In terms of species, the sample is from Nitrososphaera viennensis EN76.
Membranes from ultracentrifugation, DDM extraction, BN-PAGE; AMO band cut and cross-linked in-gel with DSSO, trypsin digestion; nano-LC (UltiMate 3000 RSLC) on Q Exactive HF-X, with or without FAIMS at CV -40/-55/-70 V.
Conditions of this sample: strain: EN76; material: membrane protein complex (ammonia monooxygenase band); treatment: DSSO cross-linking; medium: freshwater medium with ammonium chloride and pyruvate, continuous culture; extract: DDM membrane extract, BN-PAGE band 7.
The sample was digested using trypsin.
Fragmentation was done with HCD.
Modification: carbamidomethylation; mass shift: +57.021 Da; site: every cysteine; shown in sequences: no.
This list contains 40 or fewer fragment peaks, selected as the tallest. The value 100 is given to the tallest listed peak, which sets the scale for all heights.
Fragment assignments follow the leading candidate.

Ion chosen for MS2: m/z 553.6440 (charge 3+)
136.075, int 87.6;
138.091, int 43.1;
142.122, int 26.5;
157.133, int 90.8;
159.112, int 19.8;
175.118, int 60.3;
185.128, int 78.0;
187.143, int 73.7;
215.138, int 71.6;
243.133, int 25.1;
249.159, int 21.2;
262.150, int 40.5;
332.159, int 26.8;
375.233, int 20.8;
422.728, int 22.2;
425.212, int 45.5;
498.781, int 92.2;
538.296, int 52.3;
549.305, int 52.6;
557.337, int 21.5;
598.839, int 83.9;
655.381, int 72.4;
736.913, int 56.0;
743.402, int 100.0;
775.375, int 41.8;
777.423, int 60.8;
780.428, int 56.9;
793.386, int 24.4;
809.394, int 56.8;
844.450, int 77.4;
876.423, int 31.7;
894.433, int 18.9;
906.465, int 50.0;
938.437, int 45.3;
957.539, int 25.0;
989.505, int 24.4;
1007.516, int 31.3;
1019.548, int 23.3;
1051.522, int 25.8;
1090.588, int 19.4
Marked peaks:
* 175.118 = y(1)
* 498.781 = y(9)++
* 549.305 = y(10)++
* 598.839 = y(11)++
* 655.381 = y(12)++
* 736.913 = y(13)++
* 780.428 = y(14)++
* 332.159 = b(3)-H2O
* 159.112 = a(2)
* 136.075 = imm Y
Likeliest peptide: VSYLVTPGSVEPVRR
Probability correct: 99%
Modified residues: none; Formula: C74H123N21O22; Calculated monoisotopic mass: 1657.9152 Da; Explained intensity: 32%; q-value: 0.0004; Taxon: Nitrososphaera viennensis